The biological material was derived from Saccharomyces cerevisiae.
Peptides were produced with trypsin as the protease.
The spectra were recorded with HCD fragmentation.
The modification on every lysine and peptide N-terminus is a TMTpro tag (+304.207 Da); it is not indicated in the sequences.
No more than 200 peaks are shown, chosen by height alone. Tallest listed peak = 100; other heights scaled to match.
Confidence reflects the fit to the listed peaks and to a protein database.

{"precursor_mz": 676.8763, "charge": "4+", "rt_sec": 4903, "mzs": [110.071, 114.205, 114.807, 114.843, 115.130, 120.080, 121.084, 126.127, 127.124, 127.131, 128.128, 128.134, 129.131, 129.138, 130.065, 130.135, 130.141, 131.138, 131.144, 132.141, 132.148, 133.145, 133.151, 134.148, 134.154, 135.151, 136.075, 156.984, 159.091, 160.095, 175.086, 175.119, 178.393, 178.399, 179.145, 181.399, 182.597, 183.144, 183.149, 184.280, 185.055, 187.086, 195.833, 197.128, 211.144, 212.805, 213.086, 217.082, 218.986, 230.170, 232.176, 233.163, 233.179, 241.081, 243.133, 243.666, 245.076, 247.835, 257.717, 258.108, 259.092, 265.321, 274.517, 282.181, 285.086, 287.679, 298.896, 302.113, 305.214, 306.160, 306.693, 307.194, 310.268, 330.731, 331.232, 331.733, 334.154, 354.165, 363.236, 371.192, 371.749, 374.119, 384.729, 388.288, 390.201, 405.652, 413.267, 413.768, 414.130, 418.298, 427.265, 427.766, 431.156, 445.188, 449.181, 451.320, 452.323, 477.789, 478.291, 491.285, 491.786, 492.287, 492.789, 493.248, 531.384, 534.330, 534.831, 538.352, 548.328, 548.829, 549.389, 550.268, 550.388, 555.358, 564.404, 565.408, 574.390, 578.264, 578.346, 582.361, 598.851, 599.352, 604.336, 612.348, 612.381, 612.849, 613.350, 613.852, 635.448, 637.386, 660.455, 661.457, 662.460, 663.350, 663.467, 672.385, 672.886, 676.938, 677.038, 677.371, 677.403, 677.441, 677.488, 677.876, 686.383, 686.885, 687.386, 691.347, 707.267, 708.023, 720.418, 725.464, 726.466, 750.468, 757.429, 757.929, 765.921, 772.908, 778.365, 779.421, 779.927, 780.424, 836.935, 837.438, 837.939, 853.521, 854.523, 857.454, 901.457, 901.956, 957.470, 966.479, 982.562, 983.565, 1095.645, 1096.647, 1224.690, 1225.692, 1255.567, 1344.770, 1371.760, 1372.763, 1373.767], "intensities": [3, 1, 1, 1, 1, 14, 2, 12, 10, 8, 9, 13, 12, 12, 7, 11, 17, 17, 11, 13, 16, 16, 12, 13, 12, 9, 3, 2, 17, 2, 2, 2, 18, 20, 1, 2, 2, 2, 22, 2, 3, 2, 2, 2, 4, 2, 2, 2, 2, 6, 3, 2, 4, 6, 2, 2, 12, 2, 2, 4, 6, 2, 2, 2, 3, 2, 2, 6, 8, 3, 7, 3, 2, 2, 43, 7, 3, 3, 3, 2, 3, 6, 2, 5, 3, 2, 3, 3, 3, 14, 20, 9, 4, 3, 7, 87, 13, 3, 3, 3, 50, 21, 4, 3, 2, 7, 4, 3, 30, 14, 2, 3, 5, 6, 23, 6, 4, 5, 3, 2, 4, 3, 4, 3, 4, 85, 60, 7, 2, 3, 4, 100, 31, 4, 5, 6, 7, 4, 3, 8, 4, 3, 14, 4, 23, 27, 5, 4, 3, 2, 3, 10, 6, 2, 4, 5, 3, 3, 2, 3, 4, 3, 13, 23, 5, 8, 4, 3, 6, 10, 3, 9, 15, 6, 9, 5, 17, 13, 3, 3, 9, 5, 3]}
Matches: {"LHGLQELEFWDEEIPIK": "99%"}
Theoretical neutral mass: 2703.4769 Da | Share of listed intensity explained: 80% | Cleavages seen: 15 of 16 | Protein match: Uncharacterized protein YGR111W (YGR111W, P53265) | Precursor neutral mass: 2703.476 Da
What each peak is:
110.071: Imm-H
120.080: Imm-F
121.084: Imm-F isotope
126.127: tag reporter
127.124: tag reporter
127.131: tag reporter
128.128: tag reporter
128.134: tag reporter
129.131: tag reporter
129.138: tag reporter
130.135: tag reporter
130.141: tag reporter
131.138: tag reporter
131.144: tag reporter
132.141: tag reporter
132.148: tag reporter
133.145: tag reporter
133.151: tag reporter
134.148: tag reporter
134.154: tag reporter
135.151: tag reporter
159.091: Imm-W
160.095: Imm-W isotope
183.149: int(IP-CO)
211.144: int(IP)
217.082: int(DE-CO)
241.081: int(EE-H2O)
243.133: int(EL)
245.076: int(DE)
258.108: int(QE)
259.092: int(EE)
302.113: int(WD)
305.214: whole tag
306.160: int(FW-CO)
306.693: b3++
307.194: b3++ isotope
331.232: y3++
331.733: y3++ isotope
334.154: int(FW)
363.236: b4++
371.192: int(LQE)
374.119: int(DEE)
390.201: int(LEF)
418.298: b1
427.265: b5++
427.766: b5++ isotope
431.156: int(WDE)
449.181: int(FWD)
451.320: y1
452.323: y1 isotope
491.786: b6++
492.287: b6++ isotope
492.789: b6++ 2nd isotope
548.328: b7++
548.829: b7++ isotope
555.358: b2
564.404: y2
565.408: y2 isotope
604.336: b8-NH3++
612.381: b3
612.849: b8++
613.350: b8++ isotope
613.852: b8++ 2nd isotope
661.457: y3
662.460: y3 isotope
663.467: y3 2nd isotope
686.383: b9++
686.885: b9++ isotope
687.386: b9++ 2nd isotope
725.464: b4
726.466: b4 isotope
779.421: b10++
779.927: b10++ isotope
780.424: b10++ 2nd isotope
836.935: b11++
837.438: b11++ isotope
837.939: b11++ 2nd isotope
853.521: b5
854.523: b5 isotope
901.457: b12++
901.956: b12++ isotope
957.470: b13-NH3++
982.562: b6
983.565: b6 isotope
1095.645: b7
1096.647: b7 isotope
1224.690: b8
1225.692: b8 isotope
1371.760: b9
1372.763: b9 isotope
1373.767: b9 2nd isotope